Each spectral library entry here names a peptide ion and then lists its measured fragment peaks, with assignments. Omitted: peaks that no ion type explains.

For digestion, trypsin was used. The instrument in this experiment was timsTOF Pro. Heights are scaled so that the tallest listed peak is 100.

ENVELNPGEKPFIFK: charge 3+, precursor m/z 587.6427
294.178 5 y2
357.176 3 int. ELN
579.819 4 y10-H2O²⁺
580.307 3 y10-NH3²⁺
580.814 4 y10-NH3²⁺ 13C
645.366 3 y11²⁺
651.383 11 y5
700.887 9 y12-H2O²⁺
709.881 31 y12²⁺
779.486 6 y6
965.548 7 y8
1062.595 100 y9
1400.762 26 y12-H2O
Conf.: 99%

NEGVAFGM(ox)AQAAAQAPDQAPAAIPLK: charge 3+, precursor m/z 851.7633
301.110 8 b3
357.248 10 y3
400.181 11 b4
412.179 6 int. QAPD
470.329 5 y4
596.339 10 y12²⁺
709.458 16 y7
780.500 12 y8
891.525 7 y9-NH3
908.555 11 y9
1021.432 7 b10
1023.569 8 y10
1033.039 6 y21-H2O²⁺
1074.468 11 b11-H2O
1092.474 29 b11
1120.630 100 y11
1234.553 16 b13
1844.841 5 b19
Conf.: 99%

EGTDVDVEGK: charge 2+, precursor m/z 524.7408
204.135 2 y2
217.081 3 int. TD
270.106 4 b3-H2O
315.163 30 y3-H2O
330.129 11 int. DVD
333.174 23 y3
344.143 5 int. DVE
385.133 27 b4-H2O
403.144 5 b4
422.702 2 y8-H2O²⁺
432.244 28 y4
443.213 4 int. VDVE
451.217 2 y9-H2O²⁺
484.200 8 b5-H2O
529.260 8 y5-H2O
530.242 2 y5-NH3
547.270 100 y5
599.232 7 b6-H2O
617.237 4 b6
646.338 59 y6
698.302 4 b7-H2O
743.347 4 y7-H2O
761.365 53 y7
844.398 4 y8-H2O
862.411 14 y8
919.431 16 y9
Conf.: 99%